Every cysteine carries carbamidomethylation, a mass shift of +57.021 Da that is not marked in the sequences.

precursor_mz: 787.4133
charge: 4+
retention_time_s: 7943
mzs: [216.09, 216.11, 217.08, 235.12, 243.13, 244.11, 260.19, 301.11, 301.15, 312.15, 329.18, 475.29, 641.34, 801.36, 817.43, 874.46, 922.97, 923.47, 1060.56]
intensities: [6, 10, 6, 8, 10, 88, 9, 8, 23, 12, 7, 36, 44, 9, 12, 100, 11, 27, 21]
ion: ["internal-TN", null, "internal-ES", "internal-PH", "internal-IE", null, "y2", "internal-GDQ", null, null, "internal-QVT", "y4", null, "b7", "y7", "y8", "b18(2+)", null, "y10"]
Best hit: GFPHTNFPIALGHEGVGIIESVGDQVTNLK (0.60) or another sequence or form (0.40)
Measured neutral mass: 3145.624 Da

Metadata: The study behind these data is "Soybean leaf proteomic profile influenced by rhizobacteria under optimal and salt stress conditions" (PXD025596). In terms of species, the sample is from Glycine max. Soybean seeds were inoculated with the rhizobacteria Rhizobium sp. SL42, Hydrogenophaga sp. SL48, or both, with or without Bradyrhizobium japonicum, and grown under optimal or 150 mM NaCl conditions. Leaf proteomes were compared between inoculated and control plants to study growth promotion and salt stress responses. Sample conditions: material: leaf; setting: growth chamber, vermiculite; time: 28 days after planting. The protease used was trypsin. Measurements were performed with Q Exactive HF as the instrument.